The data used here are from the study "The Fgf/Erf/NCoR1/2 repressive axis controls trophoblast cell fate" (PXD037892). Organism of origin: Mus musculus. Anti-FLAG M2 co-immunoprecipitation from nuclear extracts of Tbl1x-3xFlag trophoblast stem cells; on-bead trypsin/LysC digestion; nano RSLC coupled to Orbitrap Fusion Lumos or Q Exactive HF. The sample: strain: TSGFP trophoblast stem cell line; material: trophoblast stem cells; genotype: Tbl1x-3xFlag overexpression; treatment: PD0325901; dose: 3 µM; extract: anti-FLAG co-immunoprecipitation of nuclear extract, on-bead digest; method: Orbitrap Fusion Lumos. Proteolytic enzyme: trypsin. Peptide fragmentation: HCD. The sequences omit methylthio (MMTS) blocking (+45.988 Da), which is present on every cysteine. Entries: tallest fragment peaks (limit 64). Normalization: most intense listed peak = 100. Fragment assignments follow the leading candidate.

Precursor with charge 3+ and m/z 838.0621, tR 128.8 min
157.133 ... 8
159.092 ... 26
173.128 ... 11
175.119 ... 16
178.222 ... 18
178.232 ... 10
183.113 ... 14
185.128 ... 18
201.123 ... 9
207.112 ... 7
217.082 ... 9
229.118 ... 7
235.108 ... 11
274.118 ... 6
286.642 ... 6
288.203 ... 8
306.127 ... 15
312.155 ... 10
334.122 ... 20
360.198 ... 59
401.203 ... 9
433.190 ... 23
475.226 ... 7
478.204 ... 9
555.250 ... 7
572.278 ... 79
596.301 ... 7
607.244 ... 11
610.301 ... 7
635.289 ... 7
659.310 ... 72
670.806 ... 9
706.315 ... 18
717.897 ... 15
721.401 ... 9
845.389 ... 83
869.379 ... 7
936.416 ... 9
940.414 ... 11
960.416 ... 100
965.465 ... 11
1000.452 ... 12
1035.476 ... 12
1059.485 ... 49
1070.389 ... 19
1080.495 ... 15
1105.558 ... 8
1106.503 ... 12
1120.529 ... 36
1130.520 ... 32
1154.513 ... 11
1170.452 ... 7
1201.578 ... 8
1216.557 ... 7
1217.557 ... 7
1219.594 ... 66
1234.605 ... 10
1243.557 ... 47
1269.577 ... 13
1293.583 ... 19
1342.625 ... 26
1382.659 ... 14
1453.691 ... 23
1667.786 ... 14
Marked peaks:
mz,ion
175.119,y1
360.198,y3
475.226,y4
572.278,y5
286.642,y5²⁺
659.310,y6
845.389,y7
960.416,y8
1059.485,y9
1130.520,y10
1293.583,y11
185.128,b2
401.203,b4
1120.529,b11
1219.594,b12
610.301,b12²⁺
1382.659,b13
1453.691,b14
1667.786,b16
555.250,y5-NH3
1201.578,b12-H2O
157.133,a2
201.123,internal DL-CO
207.112,internal YA-CO
217.082,internal TD
229.118,internal DL
235.108,internal YA
274.118,internal WS
478.204,internal PGHAD
607.244,internal PGHADE
159.092,imm. W
Candidate: LATDLPGHADEVYAVDWSPDGQR (prob. 0.99)
Modifications: none
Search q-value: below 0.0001
Protein match: Notchless protein homolog 1 (Nle1, Q8VEJ4)
Location: 448-470
Organism: Mus musculus
Residues whose order the peaks leave open: L1-A2, T3-D4, L5-E11, G21-Q22